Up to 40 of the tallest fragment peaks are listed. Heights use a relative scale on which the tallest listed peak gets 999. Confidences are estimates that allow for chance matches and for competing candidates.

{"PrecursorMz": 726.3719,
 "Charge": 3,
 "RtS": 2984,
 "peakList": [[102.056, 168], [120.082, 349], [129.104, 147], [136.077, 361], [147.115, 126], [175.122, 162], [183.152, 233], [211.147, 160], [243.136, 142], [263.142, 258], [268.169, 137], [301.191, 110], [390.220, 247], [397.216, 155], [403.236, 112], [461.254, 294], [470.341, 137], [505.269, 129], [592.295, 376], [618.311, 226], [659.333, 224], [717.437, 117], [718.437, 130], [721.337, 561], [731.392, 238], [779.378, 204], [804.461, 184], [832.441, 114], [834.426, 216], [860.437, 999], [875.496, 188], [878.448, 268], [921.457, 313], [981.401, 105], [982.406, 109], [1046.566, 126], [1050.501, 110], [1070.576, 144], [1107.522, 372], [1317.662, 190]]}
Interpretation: RYPNSIEPLGESLEMASQR
Confidence: confident
Also possible: none in contention
PTMs: none
Formula: C92H149N27O32S
Calculated monoisotopic mass: 2176.0583 Da
Matched intensity: 66%
Bonds covered: 11 of 18
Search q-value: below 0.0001
Protein: 2,3-bisphosphoglycerate-dependent phosphoglycerate mutase (gpmA, A0A9Q3SY27)
Protein positions: 133-151
Protein's organism: Leuconostoc gasicomitatum
Neutral mass: 2176.094 Da
Matched peaks: 175.122: y1; 461.254: y4; 592.295: y5; 721.337: y6; 834.426: y7; 921.457: y8; 1050.501: y9; 1107.522: y10; 1317.662: y12; 659.333: y12++; 618.311: b5; 731.392: b6; 860.437: b7; 1070.576: b9; 832.441: a7; 183.152: int. PL-CO; 211.147: int. PL; 243.136: int. IE; 268.169: int. PLG; 397.216: int. EPLG; 102.056: imm. E; 136.077: imm. Y

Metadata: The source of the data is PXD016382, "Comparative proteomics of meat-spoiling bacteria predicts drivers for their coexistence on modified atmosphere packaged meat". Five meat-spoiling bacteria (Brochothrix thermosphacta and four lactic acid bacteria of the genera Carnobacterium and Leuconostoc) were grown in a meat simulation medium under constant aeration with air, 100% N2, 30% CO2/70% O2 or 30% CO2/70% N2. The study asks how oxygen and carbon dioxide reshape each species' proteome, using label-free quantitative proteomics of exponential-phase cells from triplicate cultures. Conditions of this sample: material: bacterial cells; medium: meat simulation medium; time: exponential growth phase. The digesting enzyme was trypsin. Spectra were recorded on Q Exactive HF-X using HCD fragmentation.